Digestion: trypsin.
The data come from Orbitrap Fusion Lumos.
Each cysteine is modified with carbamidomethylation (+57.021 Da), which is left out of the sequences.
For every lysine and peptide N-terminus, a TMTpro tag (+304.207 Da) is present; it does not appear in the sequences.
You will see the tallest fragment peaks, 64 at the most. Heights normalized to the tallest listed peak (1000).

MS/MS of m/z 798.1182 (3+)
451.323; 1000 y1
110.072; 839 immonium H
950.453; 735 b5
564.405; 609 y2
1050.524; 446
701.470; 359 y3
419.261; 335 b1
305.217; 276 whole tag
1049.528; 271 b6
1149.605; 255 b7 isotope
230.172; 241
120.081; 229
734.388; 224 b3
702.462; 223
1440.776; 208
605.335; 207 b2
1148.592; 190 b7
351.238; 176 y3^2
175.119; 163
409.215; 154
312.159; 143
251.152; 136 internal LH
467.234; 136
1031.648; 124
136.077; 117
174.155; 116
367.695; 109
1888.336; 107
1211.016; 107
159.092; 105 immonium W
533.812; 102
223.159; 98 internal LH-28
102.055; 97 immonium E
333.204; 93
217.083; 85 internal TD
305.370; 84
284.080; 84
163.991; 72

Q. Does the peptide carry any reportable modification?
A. None to report.

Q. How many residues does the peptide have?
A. The peptide has 15 residues.

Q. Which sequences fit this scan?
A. NWETDVVLTDTLHLK (99%)